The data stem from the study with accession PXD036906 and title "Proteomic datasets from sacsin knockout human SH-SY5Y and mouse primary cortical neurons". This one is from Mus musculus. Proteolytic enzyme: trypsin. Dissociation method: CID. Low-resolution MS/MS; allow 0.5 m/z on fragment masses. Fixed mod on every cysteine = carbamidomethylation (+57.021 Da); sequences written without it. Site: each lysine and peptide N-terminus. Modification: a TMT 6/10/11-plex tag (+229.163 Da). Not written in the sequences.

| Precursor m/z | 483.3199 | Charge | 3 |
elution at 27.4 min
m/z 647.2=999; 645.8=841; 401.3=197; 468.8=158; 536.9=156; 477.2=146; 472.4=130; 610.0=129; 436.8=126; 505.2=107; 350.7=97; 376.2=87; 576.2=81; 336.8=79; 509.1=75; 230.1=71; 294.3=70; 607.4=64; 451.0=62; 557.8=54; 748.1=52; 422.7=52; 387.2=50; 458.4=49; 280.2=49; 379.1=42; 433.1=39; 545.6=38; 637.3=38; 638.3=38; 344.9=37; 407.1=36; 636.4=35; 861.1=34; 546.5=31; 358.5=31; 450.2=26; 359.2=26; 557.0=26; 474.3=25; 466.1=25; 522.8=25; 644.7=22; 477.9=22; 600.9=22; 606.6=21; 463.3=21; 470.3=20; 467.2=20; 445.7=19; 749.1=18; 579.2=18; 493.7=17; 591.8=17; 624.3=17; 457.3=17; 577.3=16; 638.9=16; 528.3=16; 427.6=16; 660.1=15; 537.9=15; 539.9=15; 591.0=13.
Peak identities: b2^2 at 350.7 | y1 at 376.2 | b3^2 at 401.3 | b4^2 at 436.8 | b5^2 at 472.4 | p-H2O^3 at 477.2 | y2 at 505.2 | b6^2 at 536.9 | y3 at 576.2 | y3 13C at 577.3 | y4 at 647.2
Putative peptide: KITAAEK
Probability: 99%
Next best: none
Modifications: only the fixed ones | Molecular formula: C57[13C]12H121N12[15N]3O17 | Calculated mass: 1446.9378 Da | Share of listed intensity explained: 43% | Bond coverage: 5 of 6 | Protein: E3 ubiquitin-protein ligase UBR3 (Ubr3, Q5U430) | Precursor neutral mass: 1446.938 Da